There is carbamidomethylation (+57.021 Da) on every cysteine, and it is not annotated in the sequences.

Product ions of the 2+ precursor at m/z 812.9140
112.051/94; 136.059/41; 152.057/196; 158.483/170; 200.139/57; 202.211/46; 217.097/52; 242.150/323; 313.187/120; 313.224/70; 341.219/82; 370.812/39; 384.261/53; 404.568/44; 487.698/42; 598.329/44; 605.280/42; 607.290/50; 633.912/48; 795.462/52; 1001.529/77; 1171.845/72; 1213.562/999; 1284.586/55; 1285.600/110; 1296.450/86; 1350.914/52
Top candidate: AGLVAPDETTFNYVK - 0.60
Observed mass: 1623.813 Da
Peaks accounted for:
  1213.562 y10
  242.150 b3
  341.219 b4
  313.224 a4
  607.290 y10^2+

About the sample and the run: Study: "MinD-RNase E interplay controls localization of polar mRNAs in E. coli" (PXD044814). The sample was taken from Escherichia coli. Sample details: strain: chi1488 (minicell-producing); material: minicells (cell poles); extract: anti-GFP pull-down of MS2-GFP-bound RNA, on-bead tryptic digest. Digestion protease: trypsin. Instrument = Q Exactive Plus. The software merged each recognised isotope cluster into one peak at charge 1.